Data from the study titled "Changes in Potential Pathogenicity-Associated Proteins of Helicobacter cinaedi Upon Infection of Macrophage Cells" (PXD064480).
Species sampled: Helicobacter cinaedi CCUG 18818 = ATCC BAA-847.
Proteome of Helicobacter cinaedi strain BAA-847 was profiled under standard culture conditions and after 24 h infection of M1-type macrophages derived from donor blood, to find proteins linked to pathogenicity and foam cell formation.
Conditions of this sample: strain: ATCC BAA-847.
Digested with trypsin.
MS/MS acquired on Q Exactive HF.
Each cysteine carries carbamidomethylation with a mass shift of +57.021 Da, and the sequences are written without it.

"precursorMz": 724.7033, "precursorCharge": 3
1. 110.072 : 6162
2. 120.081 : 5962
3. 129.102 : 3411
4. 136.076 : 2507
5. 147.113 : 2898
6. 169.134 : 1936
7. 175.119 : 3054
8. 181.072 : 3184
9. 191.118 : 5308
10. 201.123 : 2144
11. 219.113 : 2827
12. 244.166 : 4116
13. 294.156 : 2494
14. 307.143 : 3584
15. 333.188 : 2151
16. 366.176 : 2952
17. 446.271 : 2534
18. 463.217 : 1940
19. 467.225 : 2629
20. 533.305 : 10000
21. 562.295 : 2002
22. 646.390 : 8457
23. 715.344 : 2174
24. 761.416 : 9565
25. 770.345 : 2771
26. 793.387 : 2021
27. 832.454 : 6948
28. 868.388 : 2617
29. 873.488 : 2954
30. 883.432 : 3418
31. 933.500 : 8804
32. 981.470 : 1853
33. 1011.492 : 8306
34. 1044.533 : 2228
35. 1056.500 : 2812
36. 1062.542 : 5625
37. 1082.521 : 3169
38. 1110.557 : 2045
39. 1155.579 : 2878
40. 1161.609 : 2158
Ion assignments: immonium H 110.072 | immonium F 120.081 | y1 175.119 | a2 191.118 | int IS 201.123 | b2 219.113 | y3 333.188 | int LN(deam)H 366.176 | y4 446.271 | y5 533.305 | y6 646.390 | y7 761.416 | b7 770.345 | y8 832.454 | b8 883.432 | y9 933.500 | b9 1011.492 | y10-H2O 1044.533 | y10 1062.542 | b10 1110.557 | y11 1161.609
Candidates, best first: {"AFLN(deam)HADIQVETADISLSAR": "very likely"}
Mods: deamidation on N4
Chemical formula: C94H150N26O33
Error: +1.0 ppm
Share of listed intensity explained: 67%
Bonds covered: 13 of 19
Precursor neutral mass: 2171.088 Da